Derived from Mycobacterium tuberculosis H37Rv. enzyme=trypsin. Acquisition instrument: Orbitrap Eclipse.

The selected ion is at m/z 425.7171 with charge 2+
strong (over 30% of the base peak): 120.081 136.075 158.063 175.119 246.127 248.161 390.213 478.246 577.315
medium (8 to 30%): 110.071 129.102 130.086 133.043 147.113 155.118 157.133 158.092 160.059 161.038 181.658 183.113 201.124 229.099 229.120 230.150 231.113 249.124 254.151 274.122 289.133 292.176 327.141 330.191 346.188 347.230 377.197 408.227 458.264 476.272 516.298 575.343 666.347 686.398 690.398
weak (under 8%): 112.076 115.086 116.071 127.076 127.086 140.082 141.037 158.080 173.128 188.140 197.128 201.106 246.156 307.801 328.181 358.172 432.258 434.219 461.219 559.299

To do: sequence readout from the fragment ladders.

The precursor ion at m/z 425.7171 carries charge 2+, so its neutral mass is 849.420 Da.

y series, C-terminal end first, starting from the mass of water plus a proton (19.018):
y1 175.119: +156.101 = R
y3 377.197: +202.078 = a gap, perhaps A + M, or D + S, or T + T
y4 478.246: +101.049 = T
y5 577.315: +99.069 = V
y6 690.398: +113.083 = L/I
Gap from the last y ion to MH+: 160.03 = C(+57.02)

Partial sequence: C[+57.0215]LVT(202.078 Da)R. L is written for L/I.

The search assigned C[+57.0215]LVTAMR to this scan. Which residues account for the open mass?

- AM: calculated 202.078, observed 202.078
Whole peptide: calculated 849.420 Da, measured 849.420.

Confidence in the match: 0.99
Labelled peaks:
175.119 → y1
377.197 → y3
478.246 → y4
577.315 → y5
690.398 → y6
274.122 → b2
158.092 → y1-NH3
289.133 → y2-NH3
461.219 → y4-NH3
231.113 → y4-NH3++
559.299 → y5-H2O
133.043 → a1
246.127 → a2